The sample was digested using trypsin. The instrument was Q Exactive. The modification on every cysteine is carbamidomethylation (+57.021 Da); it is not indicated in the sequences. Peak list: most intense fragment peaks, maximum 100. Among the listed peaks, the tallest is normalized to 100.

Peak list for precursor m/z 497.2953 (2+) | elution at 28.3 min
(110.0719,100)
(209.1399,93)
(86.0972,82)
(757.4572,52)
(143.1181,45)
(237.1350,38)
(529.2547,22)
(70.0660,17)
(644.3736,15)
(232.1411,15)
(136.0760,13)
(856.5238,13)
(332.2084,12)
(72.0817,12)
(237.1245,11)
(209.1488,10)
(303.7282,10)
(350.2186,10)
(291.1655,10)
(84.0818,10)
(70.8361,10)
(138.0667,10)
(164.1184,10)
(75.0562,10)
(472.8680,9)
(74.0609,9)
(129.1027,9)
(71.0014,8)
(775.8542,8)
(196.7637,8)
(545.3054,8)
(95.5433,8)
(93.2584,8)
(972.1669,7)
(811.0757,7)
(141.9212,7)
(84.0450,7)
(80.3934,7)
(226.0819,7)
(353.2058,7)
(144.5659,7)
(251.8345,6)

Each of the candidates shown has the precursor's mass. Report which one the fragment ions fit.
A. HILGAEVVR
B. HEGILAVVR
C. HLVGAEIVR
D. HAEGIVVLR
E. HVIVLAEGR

HVIVLAEGR, listed as E.

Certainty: high, 99%
Assigned peaks:
| m/z | ion |
|---|---|
| 232.1411 | y2 |
| 545.3054 | y5 |
| 644.3736 | y6 |
| 757.4572 | y7 |
| 856.5238 | y8 |
| 237.1350 | b2 |
| 350.2186 | b3 |
| 332.2084 | b3-18 |
| 209.1399 | a2 |
| 72.0817 | imm(V) |
| 84.0450 | imm(E-18) |
| 86.0972 | imm(L/I) |
| 110.0719 | imm(H) |